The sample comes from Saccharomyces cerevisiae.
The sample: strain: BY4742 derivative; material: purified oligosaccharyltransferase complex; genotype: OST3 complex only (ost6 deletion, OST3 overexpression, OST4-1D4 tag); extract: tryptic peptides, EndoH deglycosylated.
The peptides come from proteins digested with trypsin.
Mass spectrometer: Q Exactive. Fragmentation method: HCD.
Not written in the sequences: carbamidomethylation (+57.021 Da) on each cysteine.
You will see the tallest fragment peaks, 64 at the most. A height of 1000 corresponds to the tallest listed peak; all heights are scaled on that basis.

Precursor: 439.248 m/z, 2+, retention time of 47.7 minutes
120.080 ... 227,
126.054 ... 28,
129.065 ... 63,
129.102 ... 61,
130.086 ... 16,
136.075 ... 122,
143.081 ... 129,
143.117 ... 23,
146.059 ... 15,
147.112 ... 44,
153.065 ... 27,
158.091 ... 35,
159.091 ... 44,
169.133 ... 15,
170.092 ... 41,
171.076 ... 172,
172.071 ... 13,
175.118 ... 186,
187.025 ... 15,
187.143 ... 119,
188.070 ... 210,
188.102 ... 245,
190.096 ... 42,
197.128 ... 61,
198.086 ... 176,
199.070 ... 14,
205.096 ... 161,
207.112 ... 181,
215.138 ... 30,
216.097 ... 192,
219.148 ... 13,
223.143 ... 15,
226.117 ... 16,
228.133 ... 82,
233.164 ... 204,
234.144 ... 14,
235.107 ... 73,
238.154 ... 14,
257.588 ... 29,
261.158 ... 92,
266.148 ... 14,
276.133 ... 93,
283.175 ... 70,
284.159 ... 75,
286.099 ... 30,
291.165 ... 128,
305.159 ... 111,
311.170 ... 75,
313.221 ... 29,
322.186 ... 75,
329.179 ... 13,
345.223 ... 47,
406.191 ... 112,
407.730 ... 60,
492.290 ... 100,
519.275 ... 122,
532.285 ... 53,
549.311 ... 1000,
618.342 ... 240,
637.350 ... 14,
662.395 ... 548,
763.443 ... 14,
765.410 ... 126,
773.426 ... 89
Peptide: NTIGGIFR, very likely
Modifications: none
Molecular formula: C39H64N12O11
Matched intensity: 56%
Protein match: Serine/threonine-protein kinase KIN2 (KIN2, P13186)
Taxon: Saccharomyces cerevisiae
Neutral mass: 876.481 Da
Ion assignments: 120.080 (F immonium) | 158.091 (y1-NH3) | 175.118 (y1) | 187.143 (int TI-CO) | 188.102 (a2) | 197.128 (int TI-H2O) | 198.086 (b2-H2O) | 199.070 (b2-NH3) | 215.138 (int TI) | 216.097 (b2) | 228.133 (int IGG) | 233.164 (int IF-CO) | 261.158 (int IF) | 305.159 (y2-NH3) | 311.170 (b3-H2O) | 322.186 (y2) | 329.179 (b3) | 492.290 (y4) | 532.285 (y5-NH3) | 549.311 (y5) | 662.395 (y6) | 763.443 (y7)